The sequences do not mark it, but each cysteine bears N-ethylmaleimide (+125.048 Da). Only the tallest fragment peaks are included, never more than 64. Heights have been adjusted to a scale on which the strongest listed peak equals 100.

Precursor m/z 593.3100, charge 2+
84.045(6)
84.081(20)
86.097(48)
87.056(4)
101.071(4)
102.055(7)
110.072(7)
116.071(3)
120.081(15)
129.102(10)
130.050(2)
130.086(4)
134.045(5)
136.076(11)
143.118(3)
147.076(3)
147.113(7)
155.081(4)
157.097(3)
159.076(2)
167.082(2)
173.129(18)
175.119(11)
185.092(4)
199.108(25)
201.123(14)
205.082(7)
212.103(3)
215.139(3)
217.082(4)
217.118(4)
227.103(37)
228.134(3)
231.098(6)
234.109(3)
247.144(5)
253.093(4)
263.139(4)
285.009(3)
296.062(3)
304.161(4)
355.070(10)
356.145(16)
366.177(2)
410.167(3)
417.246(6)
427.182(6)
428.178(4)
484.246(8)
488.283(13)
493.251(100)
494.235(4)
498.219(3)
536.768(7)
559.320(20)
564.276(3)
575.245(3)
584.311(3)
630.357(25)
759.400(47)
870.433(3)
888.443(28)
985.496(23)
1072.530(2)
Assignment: LSPEEAAAIER
Match confidence: 0.99
Chemical formula: C50H84N14O19 | Theoretical neutral mass: 1184.6037 Da | Precursor error: +1.5 ppm | From protein: UV excision repair protein RAD23 (rad-23, Q23451) | Order not shown by the fragments: none
Interpreted peaks: {"y1 +R": 175.12, "y2 +E": 304.16, "y3 +I": 417.25, "y4 +A": 488.28, "y5 +A": 559.32, "y6 +A": 630.36, "y7 +E": 759.40, "y8 +E": 888.44, "y9 +P": 985.50, "y9 2+": 493.25, "y10 +S": 1072.53, "y10 2+": 536.77, "b2 +LS": 201.12, "y8-H2O": 870.43, "y9-H2O 2+": 484.25, "a2": 173.13, "internal SP-CO": 157.10, "internal SP-H2O": 167.08, "internal SP": 185.09, "internal PE-CO": 199.11, "internal PE": 227.10, "internal PEE": 356.15, "internal PEEA": 427.18, "internal PEEAA": 498.22, "E-H2O immonium": 84.05, "L/I immonium": 86.10, "E immonium": 102.06}

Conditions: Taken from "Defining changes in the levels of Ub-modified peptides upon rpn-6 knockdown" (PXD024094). The sample is from Caenorhabditis elegans. Experimental condition: material: whole worms; genotype: wild type; time: day 5 of adulthood; extract: diGly (K-ε-GG) peptide enrichment; treatment: vector RNAi (control). Protease used: trypsin. These are HCD spectra acquired on Q Exactive HF.